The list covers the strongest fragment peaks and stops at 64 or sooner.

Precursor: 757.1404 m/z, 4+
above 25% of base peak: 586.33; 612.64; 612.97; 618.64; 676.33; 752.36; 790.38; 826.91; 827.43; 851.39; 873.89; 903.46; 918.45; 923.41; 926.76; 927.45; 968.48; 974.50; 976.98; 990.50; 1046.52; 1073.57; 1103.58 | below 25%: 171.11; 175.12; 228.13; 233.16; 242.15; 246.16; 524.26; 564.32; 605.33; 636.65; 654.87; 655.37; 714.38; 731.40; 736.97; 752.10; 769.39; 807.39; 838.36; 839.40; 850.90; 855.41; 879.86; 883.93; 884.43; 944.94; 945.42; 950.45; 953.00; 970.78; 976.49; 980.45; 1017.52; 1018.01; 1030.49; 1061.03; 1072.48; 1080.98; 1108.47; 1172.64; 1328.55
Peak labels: y6 676.33 | y7 790.38 | y8 903.46 | y9 974.50 | y10 1073.57 | y11 1172.64 | b11^2 605.33 | b12^2 654.87 | b14^2 769.39 | b15^2 826.91 | b16^2 883.93 | b17^2 927.45 | b17^3 618.64 | b18^2 976.98 | y16-NH3^2 850.90 | b17-H2O^2 918.45 | b18-NH3^2 968.48 | b19-H2O^2 1017.52 | b19-NH3^2 1018.01 | internal AV 171.11 | internal LN 228.13 | b12^2 iso1 655.37 | b16^2 iso1 884.43
First choice: KSPNRLVVDEAVNDDNSVVALNPATMEK 0.90
Modifications: none
Precursor error: +4.6 ppm
Share of listed intensity explained: 47%
Measured neutral mass: 3024.532 Da
Residues whose order the peaks leave open: K1-A11, N13-D14, P23-K28

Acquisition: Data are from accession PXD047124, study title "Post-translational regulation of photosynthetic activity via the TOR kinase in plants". organism=Nicotiana benthamiana. Recorded for this sample: material: leaf; treatment: vehicle (DMSO). Cleaved with trypsin. Run on Q Exactive, fragmented with HCD.